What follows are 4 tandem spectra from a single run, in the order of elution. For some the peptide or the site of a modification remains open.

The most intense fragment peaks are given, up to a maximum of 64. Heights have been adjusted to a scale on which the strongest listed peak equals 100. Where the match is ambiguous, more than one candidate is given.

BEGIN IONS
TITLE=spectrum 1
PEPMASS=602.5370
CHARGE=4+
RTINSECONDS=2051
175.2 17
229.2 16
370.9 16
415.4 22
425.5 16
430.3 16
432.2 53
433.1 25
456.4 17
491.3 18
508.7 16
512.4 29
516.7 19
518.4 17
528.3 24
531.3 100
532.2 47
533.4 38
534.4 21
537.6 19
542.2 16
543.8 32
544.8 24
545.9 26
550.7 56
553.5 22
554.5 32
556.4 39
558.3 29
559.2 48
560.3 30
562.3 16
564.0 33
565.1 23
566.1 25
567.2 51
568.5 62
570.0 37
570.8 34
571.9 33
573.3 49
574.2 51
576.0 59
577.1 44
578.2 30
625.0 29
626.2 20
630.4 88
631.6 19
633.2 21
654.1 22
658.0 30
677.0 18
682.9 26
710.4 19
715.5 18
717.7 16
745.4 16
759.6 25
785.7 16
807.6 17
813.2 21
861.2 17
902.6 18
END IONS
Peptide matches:
1) ELYGINLSDGLSEEDFSIYSR: 90%
Assigned peaks: y1 at 175.2 | b5-H2O at 558.3 | y9 2+ at 573.3 | y13 2+ at 759.6

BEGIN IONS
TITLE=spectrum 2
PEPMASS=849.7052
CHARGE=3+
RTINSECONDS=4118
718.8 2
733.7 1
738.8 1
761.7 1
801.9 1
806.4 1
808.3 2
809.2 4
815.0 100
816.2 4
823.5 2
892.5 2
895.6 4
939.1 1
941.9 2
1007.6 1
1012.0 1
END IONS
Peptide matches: not identified

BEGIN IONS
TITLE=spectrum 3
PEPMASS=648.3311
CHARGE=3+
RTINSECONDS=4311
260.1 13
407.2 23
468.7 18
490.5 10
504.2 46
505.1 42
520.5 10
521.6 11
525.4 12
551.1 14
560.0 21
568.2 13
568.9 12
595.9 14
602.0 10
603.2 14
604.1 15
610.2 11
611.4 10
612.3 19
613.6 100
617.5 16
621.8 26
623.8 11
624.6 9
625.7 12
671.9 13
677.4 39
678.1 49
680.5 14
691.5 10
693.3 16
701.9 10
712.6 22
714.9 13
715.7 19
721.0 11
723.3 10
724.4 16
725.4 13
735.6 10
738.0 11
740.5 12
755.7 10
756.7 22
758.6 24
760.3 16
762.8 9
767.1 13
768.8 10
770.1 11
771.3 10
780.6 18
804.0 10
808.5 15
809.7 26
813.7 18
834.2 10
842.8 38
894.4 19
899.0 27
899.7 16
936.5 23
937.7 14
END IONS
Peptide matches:
1) (-17.03)-QRGPEAASNIQQC(+57.02)LFLK: 99%
Assigned peaks: y3 at 407.2 | b10 2+ at 504.2 | y4 at 520.5 | y8 2+ at 525.4 | b11 2+ at 568.2 | y5 at 680.5 | b7 at 693.3 | b13 2+ at 712.6 | b14 2+ at 768.8 | y6 at 808.5 | b15 2+ at 842.8 | b9 at 894.4 | b16 2+ at 899.0 | y7 at 936.5

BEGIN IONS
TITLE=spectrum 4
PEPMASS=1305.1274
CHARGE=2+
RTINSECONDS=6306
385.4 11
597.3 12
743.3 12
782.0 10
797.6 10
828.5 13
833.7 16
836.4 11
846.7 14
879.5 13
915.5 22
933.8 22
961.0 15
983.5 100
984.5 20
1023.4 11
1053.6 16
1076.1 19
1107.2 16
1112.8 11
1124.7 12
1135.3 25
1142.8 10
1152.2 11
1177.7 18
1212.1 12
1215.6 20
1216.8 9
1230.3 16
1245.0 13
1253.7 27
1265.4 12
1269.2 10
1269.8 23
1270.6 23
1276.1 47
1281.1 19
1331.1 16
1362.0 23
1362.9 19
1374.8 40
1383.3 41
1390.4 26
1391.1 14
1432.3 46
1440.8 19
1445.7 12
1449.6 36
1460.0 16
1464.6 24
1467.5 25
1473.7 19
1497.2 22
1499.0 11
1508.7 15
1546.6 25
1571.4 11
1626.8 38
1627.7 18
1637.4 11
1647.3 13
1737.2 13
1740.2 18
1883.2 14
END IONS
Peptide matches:
1) (-17.03)-QADVALLEETADEEEPELTASLPR: 90%
Assigned peaks: y3 at 385.4 | y13 2+ at 743.3 | y9 at 983.5 | y9 13C at 984.5 | b10 at 1053.6 | y20 2+ at 1107.2 | y10 at 1112.8 | b11 at 1124.7 | b15 at 1626.8 | b15 13C at 1627.7

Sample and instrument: The sample originates from Homo sapiens. Experimental condition: strain: 38HK (HPV38 E6/E7-transformed keratinocytes); material: nuclear protein extract; extract: tandem affinity purification (IgG then calmodulin). The enzyme used for digestion was trypsin. How were the spectra acquired? On LTQ Orbitrap Elite, using CID. MS2 resolution: low (0.5 m/z tolerance).